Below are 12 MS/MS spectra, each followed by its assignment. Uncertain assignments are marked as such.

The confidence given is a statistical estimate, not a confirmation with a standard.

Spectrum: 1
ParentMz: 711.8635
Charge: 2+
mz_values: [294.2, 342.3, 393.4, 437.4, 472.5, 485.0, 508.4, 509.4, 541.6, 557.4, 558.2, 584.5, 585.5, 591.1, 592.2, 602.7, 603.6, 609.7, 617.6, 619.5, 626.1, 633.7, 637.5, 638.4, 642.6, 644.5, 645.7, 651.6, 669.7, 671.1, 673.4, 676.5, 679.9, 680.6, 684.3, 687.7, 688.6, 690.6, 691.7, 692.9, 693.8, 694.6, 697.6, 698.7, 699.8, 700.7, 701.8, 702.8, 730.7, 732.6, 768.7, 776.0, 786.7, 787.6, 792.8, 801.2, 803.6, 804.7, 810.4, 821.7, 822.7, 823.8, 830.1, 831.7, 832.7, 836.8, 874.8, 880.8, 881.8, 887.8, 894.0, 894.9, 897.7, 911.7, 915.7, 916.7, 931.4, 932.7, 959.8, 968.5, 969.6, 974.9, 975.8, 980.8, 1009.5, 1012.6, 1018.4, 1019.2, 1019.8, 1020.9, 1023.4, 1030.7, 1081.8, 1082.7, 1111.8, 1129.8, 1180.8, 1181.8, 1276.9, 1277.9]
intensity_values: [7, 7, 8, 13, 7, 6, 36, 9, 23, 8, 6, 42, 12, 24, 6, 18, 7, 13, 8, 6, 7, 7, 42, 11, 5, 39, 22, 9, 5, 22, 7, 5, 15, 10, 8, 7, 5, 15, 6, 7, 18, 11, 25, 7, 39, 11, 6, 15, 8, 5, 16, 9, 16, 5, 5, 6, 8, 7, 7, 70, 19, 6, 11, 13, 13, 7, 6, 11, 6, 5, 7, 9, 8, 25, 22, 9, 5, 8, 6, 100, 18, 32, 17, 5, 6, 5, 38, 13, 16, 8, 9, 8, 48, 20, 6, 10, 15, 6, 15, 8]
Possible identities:
* ELVLM[+15.9949]LAEDVM[+15.9949]K 99%
PTMs: oxidation on M5 and oxidation on M11
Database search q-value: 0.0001
Fragment matches:
968.5: y8+
821.7: y7+
1081.8: y9+
584.5: b5-H2O+
637.5: y5+
508.4: y4+
697.6: b6-H2O+
591.1: y10++
541.6: y9++
915.7: b8+
1082.7: y9+ 13C
822.7: y7+ 13C
969.6: y8+ 13C
602.7: b5+
786.7: b7+
768.7: b7-H2O+
1276.9: b11+ or y11-NH3+
1180.8: y10+
437.4: b4-H2O+
585.5: b5-H2O+ 13C
638.4: y5+ 13C
1129.8: b10+
509.4: y4+ 13C
916.7: b8+ 13C
1030.7: b9+
393.4: y3+
803.6: y7-H2O+
897.7: b8-H2O+
294.2: y2+
342.3: b3+
698.7: b6-H2O+ 13C
603.6: b5+ 13C
619.5: y5-H2O+
485.0: y8++
1181.8: y10+ 13C
1111.8: b10-H2O+
787.6: b7+ 13C

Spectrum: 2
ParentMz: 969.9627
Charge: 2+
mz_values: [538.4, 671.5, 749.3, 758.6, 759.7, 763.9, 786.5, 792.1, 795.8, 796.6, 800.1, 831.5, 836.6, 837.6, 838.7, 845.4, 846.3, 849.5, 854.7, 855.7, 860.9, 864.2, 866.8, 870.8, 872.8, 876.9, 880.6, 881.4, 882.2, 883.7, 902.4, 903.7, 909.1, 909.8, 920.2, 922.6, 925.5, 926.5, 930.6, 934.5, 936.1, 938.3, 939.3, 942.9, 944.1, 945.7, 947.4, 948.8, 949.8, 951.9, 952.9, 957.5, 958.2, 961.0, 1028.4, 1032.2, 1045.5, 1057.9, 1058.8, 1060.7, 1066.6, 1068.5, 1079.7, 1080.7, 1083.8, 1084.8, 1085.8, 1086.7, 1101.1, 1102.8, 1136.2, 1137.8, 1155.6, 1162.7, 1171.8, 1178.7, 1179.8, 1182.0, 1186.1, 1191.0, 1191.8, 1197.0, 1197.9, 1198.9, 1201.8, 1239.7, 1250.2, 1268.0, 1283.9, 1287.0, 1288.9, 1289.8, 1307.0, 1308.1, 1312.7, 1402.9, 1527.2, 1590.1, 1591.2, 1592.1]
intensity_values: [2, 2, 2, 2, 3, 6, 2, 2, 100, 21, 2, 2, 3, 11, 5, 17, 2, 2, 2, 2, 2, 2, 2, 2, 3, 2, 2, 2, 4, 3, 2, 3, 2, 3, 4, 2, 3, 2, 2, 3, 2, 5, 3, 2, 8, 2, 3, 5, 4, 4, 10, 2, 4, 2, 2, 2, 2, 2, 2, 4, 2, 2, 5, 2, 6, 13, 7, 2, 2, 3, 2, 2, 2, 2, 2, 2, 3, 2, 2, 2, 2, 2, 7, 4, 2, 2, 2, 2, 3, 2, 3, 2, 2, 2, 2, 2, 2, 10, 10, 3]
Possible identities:
* SYVPGENLLEWLM[+15.9949]DEK 80%
* none of these 20%
Fragment matches:
795.8: y13++
845.4: y14++
1084.8: b10-H2O+
837.6: y6+
1591.2: y13+ 13C
1590.1: y13+
1079.7: y8+
838.7: y6+ 13C
1102.8: b10+
1080.7: y8+ 13C

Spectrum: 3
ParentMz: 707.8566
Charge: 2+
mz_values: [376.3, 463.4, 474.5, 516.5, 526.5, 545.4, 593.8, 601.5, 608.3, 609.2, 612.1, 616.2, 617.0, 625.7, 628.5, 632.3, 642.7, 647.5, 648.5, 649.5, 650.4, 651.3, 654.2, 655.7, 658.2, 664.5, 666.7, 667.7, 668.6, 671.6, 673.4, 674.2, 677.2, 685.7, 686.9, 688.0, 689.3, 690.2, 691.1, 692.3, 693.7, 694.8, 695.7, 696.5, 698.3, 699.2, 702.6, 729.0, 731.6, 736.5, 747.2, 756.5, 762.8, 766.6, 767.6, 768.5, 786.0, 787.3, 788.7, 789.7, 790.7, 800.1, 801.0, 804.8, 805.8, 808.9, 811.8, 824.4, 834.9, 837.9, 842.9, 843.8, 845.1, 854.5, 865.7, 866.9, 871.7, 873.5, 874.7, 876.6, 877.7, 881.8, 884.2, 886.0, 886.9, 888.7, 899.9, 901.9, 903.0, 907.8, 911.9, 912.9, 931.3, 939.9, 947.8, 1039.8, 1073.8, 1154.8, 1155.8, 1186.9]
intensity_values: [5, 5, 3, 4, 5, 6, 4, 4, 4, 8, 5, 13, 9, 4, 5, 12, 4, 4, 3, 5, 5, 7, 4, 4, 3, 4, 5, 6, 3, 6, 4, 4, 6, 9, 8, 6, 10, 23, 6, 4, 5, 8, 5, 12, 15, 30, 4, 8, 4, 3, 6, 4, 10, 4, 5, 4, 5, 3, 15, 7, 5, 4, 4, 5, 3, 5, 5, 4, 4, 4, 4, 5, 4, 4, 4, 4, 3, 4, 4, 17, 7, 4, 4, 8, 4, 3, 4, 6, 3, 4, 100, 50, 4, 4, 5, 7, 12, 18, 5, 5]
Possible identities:
* LFDYSSWEVLR 90%
PTMs: none
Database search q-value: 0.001
Fragment matches:
699.2: p-H2O++
1154.8: y9+
876.6: y7+
685.7: y5-NH3+ or a6+
877.7: y7+ 13C
1039.8: y8+
1155.8: y9+ 13C
516.5: y4+
702.6: y5+

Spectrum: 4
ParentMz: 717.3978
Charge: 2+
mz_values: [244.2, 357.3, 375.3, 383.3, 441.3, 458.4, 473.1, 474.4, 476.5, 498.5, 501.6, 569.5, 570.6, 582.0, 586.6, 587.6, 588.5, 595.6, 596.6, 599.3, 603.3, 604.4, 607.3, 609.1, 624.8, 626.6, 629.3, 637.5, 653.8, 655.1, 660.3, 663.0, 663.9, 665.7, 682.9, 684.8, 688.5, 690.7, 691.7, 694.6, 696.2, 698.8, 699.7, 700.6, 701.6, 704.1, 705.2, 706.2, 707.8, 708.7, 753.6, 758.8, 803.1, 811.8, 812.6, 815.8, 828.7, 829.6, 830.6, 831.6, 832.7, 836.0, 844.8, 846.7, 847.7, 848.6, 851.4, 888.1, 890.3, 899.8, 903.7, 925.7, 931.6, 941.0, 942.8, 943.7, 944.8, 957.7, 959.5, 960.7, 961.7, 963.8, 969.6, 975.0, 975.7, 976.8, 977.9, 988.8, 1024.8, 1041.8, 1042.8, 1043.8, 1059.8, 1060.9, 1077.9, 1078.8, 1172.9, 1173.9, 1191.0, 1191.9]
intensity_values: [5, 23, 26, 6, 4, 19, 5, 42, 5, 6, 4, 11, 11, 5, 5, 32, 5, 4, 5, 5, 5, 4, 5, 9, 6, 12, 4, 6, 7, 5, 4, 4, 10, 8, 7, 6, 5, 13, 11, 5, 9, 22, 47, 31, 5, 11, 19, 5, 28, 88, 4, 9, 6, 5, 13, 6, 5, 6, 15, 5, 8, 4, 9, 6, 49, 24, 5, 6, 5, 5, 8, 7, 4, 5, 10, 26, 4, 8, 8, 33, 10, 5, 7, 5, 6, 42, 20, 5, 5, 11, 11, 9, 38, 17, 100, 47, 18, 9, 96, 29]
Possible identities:
* NELTEFLLVLDK 99%
PTMs: none
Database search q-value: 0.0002
Fragment matches:
1077.9: y9+
1191.0: y10+
708.7: p-H2O++
847.7: y7+ or b7+
1078.8: y9+ 13C
976.8: y8+
474.4: y4+
1059.8: b9+
960.7: b8+
587.6: y5+
700.6: y6+
1191.9: y10+ 13C
943.7: b8-NH3+
375.3: y3+
357.3: b3+
977.9: y8+ 13C
458.4: b4+
1172.9: b10+
1060.9: b9+ 13C
830.6: b7-NH3+
569.5: b5-H2O+
1042.8: b9-NH3+
1041.8: b9-H2O+
942.8: b8-H2O+
961.7: b8+ 13C
1043.8: b9-NH3+ 13C
829.6: b7-H2O+
588.5: y5+ 13C
701.6: y6+ 13C
831.6: b7-NH3+ 13C
244.2: b2+
944.8: b8-NH3+ 13C

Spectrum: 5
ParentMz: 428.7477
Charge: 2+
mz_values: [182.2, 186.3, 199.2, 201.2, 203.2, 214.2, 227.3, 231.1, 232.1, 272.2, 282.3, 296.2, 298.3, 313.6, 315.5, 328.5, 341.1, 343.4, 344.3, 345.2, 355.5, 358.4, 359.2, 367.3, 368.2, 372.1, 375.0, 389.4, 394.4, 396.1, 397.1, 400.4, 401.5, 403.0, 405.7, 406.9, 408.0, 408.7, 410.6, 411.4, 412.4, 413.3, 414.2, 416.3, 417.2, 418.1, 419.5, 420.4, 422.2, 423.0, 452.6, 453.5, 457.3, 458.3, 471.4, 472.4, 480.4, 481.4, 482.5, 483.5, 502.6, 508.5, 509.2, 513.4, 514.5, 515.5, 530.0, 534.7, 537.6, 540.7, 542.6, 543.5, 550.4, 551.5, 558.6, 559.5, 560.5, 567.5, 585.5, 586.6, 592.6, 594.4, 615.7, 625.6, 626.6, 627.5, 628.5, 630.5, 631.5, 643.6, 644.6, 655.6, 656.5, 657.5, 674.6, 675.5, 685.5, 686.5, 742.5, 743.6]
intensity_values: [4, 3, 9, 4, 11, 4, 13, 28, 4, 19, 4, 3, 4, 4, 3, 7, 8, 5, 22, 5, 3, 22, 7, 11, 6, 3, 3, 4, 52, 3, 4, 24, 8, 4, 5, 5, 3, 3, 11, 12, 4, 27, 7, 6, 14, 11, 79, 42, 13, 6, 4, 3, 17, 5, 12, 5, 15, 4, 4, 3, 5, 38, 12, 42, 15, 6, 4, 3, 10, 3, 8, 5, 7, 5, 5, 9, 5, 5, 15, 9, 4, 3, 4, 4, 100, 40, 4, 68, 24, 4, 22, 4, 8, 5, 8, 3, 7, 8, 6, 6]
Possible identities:
* TELLQPR 85%
* none of these 15%
PTMs: none
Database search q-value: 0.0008
Fragment matches:
626.6: y5+
419.5: p-H2O++
513.4: y4+
627.5: y5+ 13C
231.1: b2+
400.4: y3+
344.3: b3+
272.2: y2+
457.3: b4+
585.5: b5+
514.5: y4+ 13C
203.2: a2+
401.5: y3+ 13C
458.3: b4+ 13C

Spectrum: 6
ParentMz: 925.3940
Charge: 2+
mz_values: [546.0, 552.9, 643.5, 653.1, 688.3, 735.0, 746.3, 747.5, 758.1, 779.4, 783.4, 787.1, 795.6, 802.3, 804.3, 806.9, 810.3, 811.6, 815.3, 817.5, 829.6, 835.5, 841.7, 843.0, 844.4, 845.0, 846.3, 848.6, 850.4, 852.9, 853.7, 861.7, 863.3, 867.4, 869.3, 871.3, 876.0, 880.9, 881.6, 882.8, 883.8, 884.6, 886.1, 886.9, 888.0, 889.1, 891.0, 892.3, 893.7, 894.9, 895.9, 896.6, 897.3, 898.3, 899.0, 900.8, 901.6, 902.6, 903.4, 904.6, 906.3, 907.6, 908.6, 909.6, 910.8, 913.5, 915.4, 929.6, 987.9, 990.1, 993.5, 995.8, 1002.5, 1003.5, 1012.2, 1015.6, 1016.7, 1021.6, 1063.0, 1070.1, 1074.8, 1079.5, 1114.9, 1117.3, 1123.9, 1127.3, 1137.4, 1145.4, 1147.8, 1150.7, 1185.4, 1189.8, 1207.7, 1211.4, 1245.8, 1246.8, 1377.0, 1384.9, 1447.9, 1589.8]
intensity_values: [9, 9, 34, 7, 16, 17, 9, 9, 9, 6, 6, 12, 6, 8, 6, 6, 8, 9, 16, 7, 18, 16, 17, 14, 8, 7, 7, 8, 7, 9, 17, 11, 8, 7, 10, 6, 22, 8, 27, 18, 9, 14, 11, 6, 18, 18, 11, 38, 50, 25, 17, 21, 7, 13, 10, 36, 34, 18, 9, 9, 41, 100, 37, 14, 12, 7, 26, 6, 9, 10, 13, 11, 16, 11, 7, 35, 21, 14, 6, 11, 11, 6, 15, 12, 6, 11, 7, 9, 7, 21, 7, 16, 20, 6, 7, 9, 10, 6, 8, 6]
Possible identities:
* SDGDTEMVDAGEPAAQEK 99%
PTMs: none
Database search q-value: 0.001
Protein match: DEK C-terminal domain-containing protein (SELMODRAFT_438416, D8QXW2)
Location: 573-590
Fragment matches:
900.8: y9+
1015.6: y10+
643.5: y6+
1016.7: y10+ 13C
1207.7: b12+
829.6: y8+
835.5: b8+
1021.6: b10+
811.6: y8-H2O+
817.5: b8-H2O+
1245.8: y12+

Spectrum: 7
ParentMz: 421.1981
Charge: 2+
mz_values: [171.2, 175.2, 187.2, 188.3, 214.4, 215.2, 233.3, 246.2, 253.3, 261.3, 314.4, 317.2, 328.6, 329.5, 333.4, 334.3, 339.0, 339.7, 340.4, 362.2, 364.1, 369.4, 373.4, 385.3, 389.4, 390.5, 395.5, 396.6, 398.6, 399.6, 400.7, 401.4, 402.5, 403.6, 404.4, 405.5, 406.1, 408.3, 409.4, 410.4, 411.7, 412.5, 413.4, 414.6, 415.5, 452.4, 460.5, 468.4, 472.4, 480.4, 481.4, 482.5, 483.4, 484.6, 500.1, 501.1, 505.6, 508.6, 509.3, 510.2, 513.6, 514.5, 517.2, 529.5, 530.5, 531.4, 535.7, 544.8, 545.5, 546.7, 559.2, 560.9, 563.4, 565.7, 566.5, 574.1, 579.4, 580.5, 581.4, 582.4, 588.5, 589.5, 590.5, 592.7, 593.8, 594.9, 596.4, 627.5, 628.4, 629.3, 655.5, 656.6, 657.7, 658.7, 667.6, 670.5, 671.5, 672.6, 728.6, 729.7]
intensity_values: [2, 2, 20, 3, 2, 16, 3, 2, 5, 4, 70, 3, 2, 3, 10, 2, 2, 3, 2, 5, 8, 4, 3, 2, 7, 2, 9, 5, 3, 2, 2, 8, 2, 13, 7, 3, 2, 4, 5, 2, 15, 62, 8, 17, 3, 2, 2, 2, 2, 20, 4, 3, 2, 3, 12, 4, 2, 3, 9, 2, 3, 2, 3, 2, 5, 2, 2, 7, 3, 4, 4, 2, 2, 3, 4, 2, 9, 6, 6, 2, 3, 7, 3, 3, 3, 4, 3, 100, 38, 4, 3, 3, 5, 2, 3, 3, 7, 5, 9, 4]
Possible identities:
* DVFM[+15.9949]SAR 99%
PTMs: oxidation on M4
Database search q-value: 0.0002
Fragment matches:
627.5: y5+
314.4: y5++
412.5: p-H2O++
628.4: y5+ 13C
480.4: y4+
187.2: a2+
215.2: b2+
333.4: y3+
509.3: b4+
362.2: b3+
596.4: b5+
510.2: b4+ 13C
246.2: y2+

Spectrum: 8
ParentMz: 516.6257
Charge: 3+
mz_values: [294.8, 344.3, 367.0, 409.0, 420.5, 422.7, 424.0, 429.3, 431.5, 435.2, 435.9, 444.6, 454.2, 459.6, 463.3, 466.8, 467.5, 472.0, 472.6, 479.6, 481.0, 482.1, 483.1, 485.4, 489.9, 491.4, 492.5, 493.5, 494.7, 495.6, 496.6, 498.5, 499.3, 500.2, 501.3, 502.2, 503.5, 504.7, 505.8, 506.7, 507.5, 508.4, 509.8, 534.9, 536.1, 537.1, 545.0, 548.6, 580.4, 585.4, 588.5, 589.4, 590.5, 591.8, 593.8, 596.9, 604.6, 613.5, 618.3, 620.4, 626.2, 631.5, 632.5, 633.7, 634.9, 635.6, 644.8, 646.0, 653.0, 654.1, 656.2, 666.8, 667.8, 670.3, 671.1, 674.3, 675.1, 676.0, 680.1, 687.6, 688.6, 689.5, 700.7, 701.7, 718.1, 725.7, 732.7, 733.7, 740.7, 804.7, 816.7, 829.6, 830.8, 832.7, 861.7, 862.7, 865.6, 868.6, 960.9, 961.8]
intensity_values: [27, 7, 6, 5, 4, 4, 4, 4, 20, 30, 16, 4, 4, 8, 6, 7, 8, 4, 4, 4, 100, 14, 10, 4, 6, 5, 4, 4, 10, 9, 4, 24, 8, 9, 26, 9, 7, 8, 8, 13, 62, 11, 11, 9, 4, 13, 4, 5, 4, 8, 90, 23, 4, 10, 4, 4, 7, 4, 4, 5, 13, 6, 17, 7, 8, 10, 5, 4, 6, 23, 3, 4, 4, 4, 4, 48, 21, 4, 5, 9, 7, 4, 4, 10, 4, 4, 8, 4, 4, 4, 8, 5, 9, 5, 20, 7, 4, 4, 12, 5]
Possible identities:
* LKVPFFEVPTGWK 99%
PTMs: none
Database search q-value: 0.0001
Fragment matches:
481.0: b8++
588.5: y5+
654.1: y11++
589.4: y5+ 13C
431.5: b7++
861.7: b7+
960.9: b8+
701.7: b12++
687.6: y6+
816.7: y7+
732.7: b6+
862.7: b7+ 13C
961.8: b8+ 13C
491.4: y4+
733.7: b6+ 13C

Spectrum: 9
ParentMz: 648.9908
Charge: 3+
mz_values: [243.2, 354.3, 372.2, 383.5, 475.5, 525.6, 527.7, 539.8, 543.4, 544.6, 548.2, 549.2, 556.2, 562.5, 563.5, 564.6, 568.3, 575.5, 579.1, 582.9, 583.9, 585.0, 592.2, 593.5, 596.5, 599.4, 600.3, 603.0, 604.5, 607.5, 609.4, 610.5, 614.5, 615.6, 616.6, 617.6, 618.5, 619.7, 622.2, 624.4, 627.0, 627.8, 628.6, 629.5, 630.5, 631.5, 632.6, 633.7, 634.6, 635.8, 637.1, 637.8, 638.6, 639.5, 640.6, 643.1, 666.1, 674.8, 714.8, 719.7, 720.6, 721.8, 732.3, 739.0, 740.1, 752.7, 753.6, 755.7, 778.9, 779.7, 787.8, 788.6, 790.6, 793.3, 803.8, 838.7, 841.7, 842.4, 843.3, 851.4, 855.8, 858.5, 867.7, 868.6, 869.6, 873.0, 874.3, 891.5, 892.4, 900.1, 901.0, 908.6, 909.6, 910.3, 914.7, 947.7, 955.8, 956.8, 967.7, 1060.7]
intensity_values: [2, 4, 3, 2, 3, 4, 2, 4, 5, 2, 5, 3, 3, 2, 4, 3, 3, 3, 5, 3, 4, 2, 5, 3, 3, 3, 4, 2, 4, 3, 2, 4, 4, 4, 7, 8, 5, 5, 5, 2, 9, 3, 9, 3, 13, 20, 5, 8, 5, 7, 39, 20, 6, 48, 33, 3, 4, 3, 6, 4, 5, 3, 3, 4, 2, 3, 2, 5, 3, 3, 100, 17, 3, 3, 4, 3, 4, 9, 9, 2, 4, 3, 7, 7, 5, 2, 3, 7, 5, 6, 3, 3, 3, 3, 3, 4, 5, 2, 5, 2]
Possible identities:
* EGGQPETHELFTHVHVK 98%
PTMs: none
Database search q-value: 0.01
Fragment matches:
787.8: y13++
372.2: b4+

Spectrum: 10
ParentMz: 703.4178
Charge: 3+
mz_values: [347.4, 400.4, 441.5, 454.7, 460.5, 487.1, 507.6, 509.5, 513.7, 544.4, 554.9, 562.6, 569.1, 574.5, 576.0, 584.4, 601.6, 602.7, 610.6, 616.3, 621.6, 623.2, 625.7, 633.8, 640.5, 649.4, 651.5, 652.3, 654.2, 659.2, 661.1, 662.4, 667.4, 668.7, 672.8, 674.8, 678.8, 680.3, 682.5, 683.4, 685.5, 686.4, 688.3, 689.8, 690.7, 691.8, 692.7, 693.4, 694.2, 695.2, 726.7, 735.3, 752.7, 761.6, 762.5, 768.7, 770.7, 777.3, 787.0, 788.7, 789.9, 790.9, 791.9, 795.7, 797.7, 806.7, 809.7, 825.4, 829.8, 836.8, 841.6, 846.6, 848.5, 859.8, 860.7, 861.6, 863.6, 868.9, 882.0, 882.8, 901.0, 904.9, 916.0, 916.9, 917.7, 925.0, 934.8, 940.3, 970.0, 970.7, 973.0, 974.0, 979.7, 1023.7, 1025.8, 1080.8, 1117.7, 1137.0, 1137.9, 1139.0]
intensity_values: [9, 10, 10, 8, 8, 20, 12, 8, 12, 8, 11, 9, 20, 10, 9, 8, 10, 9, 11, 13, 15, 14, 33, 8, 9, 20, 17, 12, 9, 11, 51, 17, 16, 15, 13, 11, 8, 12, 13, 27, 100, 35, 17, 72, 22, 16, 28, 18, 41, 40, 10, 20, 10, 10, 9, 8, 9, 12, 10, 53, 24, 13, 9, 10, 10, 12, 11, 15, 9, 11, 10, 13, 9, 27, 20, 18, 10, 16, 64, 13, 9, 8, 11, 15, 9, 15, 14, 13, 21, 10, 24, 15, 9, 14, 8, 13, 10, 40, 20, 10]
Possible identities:
* GIAGNILLGDVILAVDNLSIK 99%
PTMs: none
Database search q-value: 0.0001
Fragment matches:
689.8: y6+
882.0: b18++
788.7: y7+
661.1: b14++
1137.0: b12+
625.7: b13++
859.8: y8+
973.0: y9+
690.7: y6+ 13C
970.0: y19++
569.1: b12++
1137.9: b12+ 13C
825.4: b17++
974.0: y9+ 13C
809.7: b9+
574.5: y5+
752.7: b8+
347.4: y3+
460.5: y4+

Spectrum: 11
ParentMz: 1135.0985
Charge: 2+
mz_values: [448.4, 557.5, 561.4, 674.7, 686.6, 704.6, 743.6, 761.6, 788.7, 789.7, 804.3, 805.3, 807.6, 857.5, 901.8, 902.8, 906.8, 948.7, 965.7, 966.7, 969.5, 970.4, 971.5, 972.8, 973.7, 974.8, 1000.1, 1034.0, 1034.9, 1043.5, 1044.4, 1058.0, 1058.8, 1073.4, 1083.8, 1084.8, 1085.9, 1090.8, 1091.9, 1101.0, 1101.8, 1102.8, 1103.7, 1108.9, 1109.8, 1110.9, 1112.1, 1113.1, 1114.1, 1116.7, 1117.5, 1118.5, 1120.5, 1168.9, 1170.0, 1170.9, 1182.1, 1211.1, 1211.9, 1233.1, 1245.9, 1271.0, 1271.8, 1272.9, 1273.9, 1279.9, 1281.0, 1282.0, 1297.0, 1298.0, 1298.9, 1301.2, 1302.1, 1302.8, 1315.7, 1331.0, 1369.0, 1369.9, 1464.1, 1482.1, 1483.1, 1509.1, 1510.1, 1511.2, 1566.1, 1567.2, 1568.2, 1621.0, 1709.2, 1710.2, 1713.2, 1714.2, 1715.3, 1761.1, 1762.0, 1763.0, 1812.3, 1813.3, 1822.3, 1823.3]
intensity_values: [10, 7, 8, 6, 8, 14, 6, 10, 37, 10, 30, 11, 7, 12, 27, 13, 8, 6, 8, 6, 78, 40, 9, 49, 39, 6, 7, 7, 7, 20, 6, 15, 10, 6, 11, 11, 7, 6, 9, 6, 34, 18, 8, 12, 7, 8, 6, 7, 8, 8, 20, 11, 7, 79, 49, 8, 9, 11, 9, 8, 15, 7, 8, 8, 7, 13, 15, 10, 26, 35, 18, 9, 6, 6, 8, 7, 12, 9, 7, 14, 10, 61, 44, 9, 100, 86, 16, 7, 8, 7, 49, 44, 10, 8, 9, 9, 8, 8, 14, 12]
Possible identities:
* IASGEVFGPDQPVALNLLGSER 99%
PTMs: none
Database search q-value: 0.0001
Fragment matches:
1566.1: y15+
1567.2: y15+ 13C
1168.9: y11+
1509.1: y14+
972.8: y9+
1170.0: y11+ 13C
1713.2: y16+
1714.2: y16+ 13C
1510.1: y14+ 13C
788.7: y7+
1298.0: b13+
1101.8: b11+
901.8: y8+
1297.0: y12+
1043.5: y20++
1298.9: b13+ 13C
1102.8: b11+ 13C
1281.0: b13-NH3+
704.6: b7+
1822.3: b18+
1482.1: b15+
1279.9: b13-H2O+
902.8: y8+ 13C
1369.0: b14+
1823.3: b18+ 13C
1083.8: b11-H2O+
1483.1: b15+ 13C
761.6: b8+
1282.0: b13-NH3+ 13C
448.4: y4+
789.7: y7+ 13C
1369.9: b14+ 13C
561.4: y5+
1812.3: y17+
1813.3: y17+ 13C
1709.2: b17+
686.6: b7-H2O+
906.8: y17++
1464.1: b15-H2O+
557.5: b6+
1710.2: b17+ 13C
674.7: y6+
743.6: b8-H2O+

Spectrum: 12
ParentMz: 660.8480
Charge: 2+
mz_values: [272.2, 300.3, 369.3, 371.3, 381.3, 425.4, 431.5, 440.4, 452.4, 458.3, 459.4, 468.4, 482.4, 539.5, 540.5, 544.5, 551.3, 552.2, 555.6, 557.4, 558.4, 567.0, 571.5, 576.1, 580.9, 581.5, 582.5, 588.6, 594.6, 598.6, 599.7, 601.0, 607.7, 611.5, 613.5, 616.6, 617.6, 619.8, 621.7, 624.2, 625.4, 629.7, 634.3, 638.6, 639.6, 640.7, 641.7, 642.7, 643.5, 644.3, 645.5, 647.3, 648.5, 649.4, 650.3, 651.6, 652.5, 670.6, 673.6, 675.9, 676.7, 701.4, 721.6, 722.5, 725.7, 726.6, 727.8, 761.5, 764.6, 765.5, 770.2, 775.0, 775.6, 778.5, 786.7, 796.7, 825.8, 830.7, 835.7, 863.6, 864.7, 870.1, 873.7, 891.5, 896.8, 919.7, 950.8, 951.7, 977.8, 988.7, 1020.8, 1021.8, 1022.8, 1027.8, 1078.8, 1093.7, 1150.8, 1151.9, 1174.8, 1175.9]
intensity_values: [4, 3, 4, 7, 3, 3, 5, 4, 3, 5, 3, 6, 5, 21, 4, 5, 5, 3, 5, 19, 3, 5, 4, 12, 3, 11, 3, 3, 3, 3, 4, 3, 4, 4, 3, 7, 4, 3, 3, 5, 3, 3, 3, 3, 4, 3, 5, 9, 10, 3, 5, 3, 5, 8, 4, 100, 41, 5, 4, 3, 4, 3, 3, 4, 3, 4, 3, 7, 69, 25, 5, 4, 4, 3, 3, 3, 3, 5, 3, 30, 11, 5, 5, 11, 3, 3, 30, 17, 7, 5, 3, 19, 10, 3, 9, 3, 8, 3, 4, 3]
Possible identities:
* VAEASVLPEMFK 99%
PTMs: none
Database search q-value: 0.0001
Fragment matches:
651.6: y5+
764.6: y6+
863.6: y7+
950.8: y8+
765.5: y6+ 13C
539.5: b6-H2O+
557.4: b6+
1021.8: y9+
951.7: y8+ 13C
576.1: y10++
864.7: y7+ 13C
1022.8: y9+ 13C
1150.8: y10+
371.3: b4+
458.3: b5+
670.6: b7+
1174.8: b11+
440.4: b5-H2O+
540.5: b6-H2O+ 13C
1151.9: y10+ 13C
300.3: b3+
1175.9: b11+ 13C
1027.8: b10+
558.4: b6+ 13C
425.4: y3+

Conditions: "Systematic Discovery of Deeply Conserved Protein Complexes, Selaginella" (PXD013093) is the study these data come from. Material from Selaginella moellendorffii was analysed. Co-fractionation mass spectrometry of a native protein extract from the spike moss Selaginella moellendorffii to discover conserved protein complexes. One extract from green tissue was separated by size exclusion chromatography and by a triple-column ion exchange series, and each fraction was analysed by LC-MS/MS. Enzymatic digestion was performed using trypsin. Instrument for these spectra: Orbitrap Fusion Lumos. Expect fragment mass errors of up to 0.5 m/z.